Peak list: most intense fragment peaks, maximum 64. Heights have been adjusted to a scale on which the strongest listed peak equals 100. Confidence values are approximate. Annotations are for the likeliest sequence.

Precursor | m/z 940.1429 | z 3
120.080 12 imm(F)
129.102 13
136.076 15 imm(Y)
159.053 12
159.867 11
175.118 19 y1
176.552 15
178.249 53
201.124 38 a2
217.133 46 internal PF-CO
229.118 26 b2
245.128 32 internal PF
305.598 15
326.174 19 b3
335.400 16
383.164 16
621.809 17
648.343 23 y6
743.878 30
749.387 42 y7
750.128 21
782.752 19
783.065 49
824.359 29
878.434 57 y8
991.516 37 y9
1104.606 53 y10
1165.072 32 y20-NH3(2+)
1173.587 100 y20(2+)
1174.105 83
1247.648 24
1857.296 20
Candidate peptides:
1. DLPFPLENQHNFYVLIETSGSNKR - 90%
PTMs: none; Elemental formula: C127H192N34O39; Mass error: -0.6 ppm; Bonds covered: 9 of 23; Residues whose order the peaks leave open: D1-L2, P5-V14, S19-K23

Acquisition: Sample details: organism: Saccharomyces cerevisiae. Proteins were proteolysed with trypsin. Fragmentation was done with HCD.